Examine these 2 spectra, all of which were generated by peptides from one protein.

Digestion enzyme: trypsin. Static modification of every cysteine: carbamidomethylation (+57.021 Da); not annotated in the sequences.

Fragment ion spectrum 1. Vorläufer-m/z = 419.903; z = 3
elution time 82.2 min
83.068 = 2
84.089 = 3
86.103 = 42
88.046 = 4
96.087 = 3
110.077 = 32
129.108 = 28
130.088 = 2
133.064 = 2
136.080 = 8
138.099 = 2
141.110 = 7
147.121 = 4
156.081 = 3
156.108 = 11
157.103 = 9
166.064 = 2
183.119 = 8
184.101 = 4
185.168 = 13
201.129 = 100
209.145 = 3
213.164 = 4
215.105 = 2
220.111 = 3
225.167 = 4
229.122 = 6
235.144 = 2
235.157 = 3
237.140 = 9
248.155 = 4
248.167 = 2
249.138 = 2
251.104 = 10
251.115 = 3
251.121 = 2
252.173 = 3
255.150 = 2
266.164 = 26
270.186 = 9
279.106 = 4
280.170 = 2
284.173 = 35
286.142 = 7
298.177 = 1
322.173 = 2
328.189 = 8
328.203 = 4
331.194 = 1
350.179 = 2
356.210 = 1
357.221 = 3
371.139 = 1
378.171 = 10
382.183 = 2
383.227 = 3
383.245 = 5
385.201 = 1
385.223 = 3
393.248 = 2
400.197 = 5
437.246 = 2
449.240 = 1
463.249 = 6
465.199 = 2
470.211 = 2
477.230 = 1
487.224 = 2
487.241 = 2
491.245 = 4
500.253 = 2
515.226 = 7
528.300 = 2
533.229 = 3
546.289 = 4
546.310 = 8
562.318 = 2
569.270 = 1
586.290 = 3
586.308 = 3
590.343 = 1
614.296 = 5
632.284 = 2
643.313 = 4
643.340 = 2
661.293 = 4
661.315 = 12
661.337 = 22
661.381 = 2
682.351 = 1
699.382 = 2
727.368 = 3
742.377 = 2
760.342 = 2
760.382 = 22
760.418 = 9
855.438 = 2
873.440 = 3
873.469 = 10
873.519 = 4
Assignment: DIGVLVDYVHK (prob. 99%)
What each peak is:
ion	m/z
y2	284.173
y3	383.245
y4	546.310
y5	661.337
y6	760.382
y7	873.469
y7++	437.246
b2	229.122
b3	286.142
b4	385.201
y1-NH3	130.088
y2-H2O	266.164
y4-H2O	528.300
y5-H2O	643.313
y5-H2O++	322.173
y6-H2O	742.377
a2	201.129
a4	357.221
int(IGV)	270.186
int(LVD)	328.189
int(VDY)	378.171
int(YVH)	400.197
int(DYVH)	515.226

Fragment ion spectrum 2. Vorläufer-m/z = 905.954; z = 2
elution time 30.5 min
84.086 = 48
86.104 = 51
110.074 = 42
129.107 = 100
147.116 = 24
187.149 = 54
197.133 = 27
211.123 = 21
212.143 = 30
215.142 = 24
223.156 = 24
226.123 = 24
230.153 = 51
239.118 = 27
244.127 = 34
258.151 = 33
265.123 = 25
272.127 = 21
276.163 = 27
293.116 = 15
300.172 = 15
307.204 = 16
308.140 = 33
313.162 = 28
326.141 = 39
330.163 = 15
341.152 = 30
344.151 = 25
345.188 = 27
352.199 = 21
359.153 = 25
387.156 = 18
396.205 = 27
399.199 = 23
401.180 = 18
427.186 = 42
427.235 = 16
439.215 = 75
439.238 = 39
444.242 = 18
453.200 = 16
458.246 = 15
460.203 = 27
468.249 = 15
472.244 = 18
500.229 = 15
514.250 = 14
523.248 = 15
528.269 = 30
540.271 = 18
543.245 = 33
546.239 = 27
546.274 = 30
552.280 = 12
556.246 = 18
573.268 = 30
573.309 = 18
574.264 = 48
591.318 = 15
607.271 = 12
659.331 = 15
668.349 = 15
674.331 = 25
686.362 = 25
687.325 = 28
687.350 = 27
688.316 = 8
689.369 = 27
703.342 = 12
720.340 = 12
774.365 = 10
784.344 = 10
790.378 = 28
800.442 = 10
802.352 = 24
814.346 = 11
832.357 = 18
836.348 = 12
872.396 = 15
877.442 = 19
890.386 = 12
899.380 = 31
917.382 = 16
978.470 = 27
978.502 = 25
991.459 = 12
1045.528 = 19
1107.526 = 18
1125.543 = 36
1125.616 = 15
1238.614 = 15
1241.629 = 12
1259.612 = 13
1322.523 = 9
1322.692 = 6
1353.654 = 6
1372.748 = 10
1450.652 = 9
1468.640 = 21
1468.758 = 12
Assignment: ITKDDIFTSTHIYEK (prob. 99%)
What each peak is:
ion	m/z
y1	147.116
y2	276.163
y3	439.215
y4	552.280
y5	689.369
y6	790.378
y7	877.442
y8	978.502
y9	1125.543
y10	1238.614
y11	1353.654
y12	1468.640
b2	215.142
b4	458.246
b5	573.268
b6	686.362
b11	1259.612
b12	1372.748
y2-H2O	258.151
y9-H2O	1107.526
y12-H2O	1450.652
b2-H2O	197.133
b5-NH3	556.246
b6-H2O	668.349
b11-H2O	1241.629
a2	187.149
int(STH)	326.141
int(THI)	352.199
int(KDD)	359.153
int(TSTH)	427.186
int(TKDD)	460.203
int(HIYE)	543.245
imm. H	110.074

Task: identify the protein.
Bifunctional DNA-directed RNA polymerase subunit beta-beta' (rpoBC, O25806, Helicobacter pylori).